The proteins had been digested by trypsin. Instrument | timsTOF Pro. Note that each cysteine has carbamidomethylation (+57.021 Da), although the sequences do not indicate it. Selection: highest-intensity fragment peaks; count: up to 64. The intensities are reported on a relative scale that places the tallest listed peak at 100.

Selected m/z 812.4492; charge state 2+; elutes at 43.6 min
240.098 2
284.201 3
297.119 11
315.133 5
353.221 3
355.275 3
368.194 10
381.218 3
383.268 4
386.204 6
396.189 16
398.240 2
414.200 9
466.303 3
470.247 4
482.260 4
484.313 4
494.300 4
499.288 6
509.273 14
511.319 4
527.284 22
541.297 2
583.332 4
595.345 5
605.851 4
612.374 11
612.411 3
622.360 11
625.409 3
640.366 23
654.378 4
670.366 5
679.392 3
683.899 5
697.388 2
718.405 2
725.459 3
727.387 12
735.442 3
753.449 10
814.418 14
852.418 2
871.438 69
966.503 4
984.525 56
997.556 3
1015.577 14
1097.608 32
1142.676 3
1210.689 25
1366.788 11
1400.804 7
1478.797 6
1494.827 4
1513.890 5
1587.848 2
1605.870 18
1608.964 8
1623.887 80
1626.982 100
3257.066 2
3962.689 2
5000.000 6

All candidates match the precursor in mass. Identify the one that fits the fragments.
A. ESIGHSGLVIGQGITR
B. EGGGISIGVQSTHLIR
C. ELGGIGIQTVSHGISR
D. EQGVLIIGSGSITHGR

D

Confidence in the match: almost certain, 99%
Fragment ions: p 1623.887, y9 871.438, y10 984.525, y11 1097.608, y12 1210.689, b6 640.366, b5 527.284, b4-H2O 396.189, y8 814.418, b5-H2O 509.273, y7 727.387, a6 612.374, b3-H2O 297.119, b6-H2O 622.360, y14 1366.788, b7 753.449, b4 414.200, a4 386.204, a5 499.288, y14 2+ 683.899, b3 315.133, y6 670.366, y5 583.332, internal GVLI 383.268, y10-H2O 966.503, y12 2+ 605.851, y15 1494.827, y4 470.247, a7 725.459, b7-H2O 735.442, internal QGVL 398.240, b2-H2O 240.098